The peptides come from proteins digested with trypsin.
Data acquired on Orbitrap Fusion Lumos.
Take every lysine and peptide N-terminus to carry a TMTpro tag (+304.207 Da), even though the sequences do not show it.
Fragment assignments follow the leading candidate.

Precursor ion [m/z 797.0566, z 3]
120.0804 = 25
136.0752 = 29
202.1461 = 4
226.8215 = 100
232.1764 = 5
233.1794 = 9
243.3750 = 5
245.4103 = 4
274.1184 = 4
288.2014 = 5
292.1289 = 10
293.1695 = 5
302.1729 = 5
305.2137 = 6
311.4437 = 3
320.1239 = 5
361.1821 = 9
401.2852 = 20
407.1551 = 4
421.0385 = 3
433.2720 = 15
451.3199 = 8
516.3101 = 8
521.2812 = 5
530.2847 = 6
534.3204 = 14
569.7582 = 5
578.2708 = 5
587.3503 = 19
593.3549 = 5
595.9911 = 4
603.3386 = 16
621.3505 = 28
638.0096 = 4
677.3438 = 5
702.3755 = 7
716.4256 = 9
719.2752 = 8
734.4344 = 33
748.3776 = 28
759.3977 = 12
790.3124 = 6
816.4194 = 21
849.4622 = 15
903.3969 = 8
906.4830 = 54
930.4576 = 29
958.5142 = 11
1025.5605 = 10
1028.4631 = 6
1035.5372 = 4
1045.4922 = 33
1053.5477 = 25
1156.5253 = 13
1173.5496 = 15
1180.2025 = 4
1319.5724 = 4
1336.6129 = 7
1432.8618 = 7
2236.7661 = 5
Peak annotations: 288.2014 y2 +LR, 401.2852 y3 +L, 516.3101 y4 +D, 587.3503 y5 +A, 702.3755 y6 +D, 759.3977 y7 +G, 816.4194 y8 +G, 930.4576 y9 +N, 1045.4922 y10 +D, 1173.5496 y11 +Q, 1336.6129 y12 +Y, 433.2720 b1 +Q, 534.3204 b2 +T, 621.3505 b3 +S, 734.4344 b4 +L, 849.4622 b5 +N(deam), 906.4830 b6 +G, 1053.5477 b7 +F, 1028.4631 y10-NH3, 1156.5253 y11-NH3, 578.2708 y11-H2O 2+, 1319.5724 y12-NH3, 603.3386 b3-H2O, 716.4256 b4-H2O, 1035.5372 b7-H2O, 593.3549 a3, 1025.5605 a7, 292.1289 internal YQ, 302.1729 internal TSL, 320.1239 internal N(deam)GF, 407.1551 internal YQD, 120.0804 imm F, 136.0752 imm Y, 305.2137 cleaved tag
Putative peptide: QTSLN(deam)GFYQDNGGDADLLR
Conf.: confident, 99%
Alternatives: none close
Elemental formula: C96[13C]7H158N26[15N]2O37
Monoisotopic mass: 2388.1518 Da
Precursor error: -1.6 ppm
Bond coverage: 17 of 18
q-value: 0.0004
Neutral mass: 2388.148 Da